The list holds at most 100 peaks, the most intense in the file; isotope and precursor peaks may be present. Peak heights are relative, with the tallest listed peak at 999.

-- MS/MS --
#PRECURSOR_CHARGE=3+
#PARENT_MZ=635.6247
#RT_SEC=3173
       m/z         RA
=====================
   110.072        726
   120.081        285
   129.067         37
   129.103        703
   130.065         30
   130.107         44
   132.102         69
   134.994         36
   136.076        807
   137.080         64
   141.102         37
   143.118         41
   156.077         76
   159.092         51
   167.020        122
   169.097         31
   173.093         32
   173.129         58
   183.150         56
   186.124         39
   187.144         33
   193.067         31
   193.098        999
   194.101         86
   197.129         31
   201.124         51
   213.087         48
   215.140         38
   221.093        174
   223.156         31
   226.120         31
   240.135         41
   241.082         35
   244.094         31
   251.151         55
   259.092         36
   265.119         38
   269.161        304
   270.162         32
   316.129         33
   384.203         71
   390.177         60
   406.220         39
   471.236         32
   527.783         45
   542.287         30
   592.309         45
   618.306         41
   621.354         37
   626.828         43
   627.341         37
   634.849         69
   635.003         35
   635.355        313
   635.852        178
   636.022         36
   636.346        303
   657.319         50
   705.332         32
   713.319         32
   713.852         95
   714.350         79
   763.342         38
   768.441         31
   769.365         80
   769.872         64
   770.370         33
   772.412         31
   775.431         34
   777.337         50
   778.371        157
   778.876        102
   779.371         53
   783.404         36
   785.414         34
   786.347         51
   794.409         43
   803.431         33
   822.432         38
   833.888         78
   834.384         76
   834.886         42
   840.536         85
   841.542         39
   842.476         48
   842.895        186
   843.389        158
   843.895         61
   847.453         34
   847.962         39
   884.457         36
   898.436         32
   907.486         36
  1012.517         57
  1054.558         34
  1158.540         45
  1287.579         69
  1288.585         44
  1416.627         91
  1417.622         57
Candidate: GYEENEEFLRTMHHL (confidence 99%)
Formula: C83H121N23O27S; Calculated mass: 1903.8523 Da; Precursor mass error: -0.0 ppm; Explained intensity: 55%; Bond coverage: 10 of 14; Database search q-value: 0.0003; Source protein: Multifunctional methyltransferase subunit TRM112-like protein (TRMT112, Q9UI30); Position in protein: 73-87; Taxon: Homo sapiens; Measured neutral mass: 1903.852 Da
Peak annotations:
* 132.102 = y1
* 269.161 = y2
* 406.220 = y3
* 794.409 = y6
* 907.486 = y7
* 1054.558 = y8
* 527.783 = y8(2+)
* 592.309 = y9(2+)
* 713.852 = y11(2+)
* 778.371 = y12(2+)
* 842.895 = y13(2+)
* 221.093 = b2
* 251.151 = y2-H2O
* 705.332 = y11-NH3(2+)
* 769.365 = y12-H2O(2+)
* 833.888 = y13-H2O(2+)
* 193.098 = a2
* 241.082 = internal EE-H2O
* 244.094 = internal EN
* 259.092 = internal EE
* 110.072 = imm. H
* 120.081 = imm. F
* 136.076 = imm. Y
* 137.080 = imm. Y iso1
* 194.101 = a2 iso1
* 270.162 = y2 iso1
* 714.350 = y11(2+) iso1
* 769.872 = y12-H2O(2+) iso1
* 770.370 = y12-H2O(2+) iso2
* 778.876 = y12(2+) iso1
* 779.371 = y12(2+) iso2
* 834.384 = y13-H2O(2+) iso1
* 834.886 = y13-H2O(2+) iso2
* 843.389 = y13(2+) iso1
* 843.895 = y13(2+) iso2

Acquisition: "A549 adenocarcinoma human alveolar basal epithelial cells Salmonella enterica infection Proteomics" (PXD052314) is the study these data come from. Species in the dataset: Escherichia coli and Homo sapiens. The peptides went into the measurement without being digested by a protease. Precursors were fragmented using HCD; instrument: Orbitrap Exploris 480.